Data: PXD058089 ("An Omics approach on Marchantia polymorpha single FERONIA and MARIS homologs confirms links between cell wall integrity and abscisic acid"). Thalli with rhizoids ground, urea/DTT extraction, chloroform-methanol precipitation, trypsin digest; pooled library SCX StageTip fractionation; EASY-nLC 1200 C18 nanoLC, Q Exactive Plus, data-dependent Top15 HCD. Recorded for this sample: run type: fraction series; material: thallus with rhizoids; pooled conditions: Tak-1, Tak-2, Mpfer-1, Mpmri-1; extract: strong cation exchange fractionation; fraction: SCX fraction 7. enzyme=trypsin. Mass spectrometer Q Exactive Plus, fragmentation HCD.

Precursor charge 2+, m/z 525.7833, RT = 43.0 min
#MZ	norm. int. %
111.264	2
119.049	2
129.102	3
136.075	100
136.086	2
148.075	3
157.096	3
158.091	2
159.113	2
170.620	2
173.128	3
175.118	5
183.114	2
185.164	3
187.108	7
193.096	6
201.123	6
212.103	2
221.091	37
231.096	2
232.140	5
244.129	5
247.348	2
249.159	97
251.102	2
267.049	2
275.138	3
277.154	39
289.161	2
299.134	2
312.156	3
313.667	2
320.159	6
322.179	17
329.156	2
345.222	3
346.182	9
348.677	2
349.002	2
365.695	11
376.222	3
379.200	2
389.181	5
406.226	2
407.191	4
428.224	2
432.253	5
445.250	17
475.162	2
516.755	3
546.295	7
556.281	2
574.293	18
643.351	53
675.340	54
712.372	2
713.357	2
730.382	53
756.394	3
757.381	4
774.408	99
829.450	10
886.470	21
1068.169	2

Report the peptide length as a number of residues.
9 residues in total.

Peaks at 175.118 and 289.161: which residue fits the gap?
Between the peaks lies a gap of 114.043, matching asparagine (N), for which the residue mass is 114.043.

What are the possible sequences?
YIVTEVGNR
P(correct): 99%
Not ruled out: -

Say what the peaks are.
129.102 (int VG-CO), 136.075 (immonium Y), 157.096 (int VG), 158.091 (y1-NH3), 173.128 (int VT-CO), 175.118 (y1), 183.114 (int VT-H2O), 201.123 (int VT), 231.096 (int TE), 249.159 (a2), 277.154 (b2), 289.161 (y2), 329.156 (y3-NH3), 346.182 (y3), 376.222 (b3), 428.224 (y4-NH3), 445.250 (y4), 556.281 (y5-H2O), 574.293 (y5), 675.340 (y6), 756.394 (y7-H2O), 757.381 (y7-NH3), 774.408 (y7)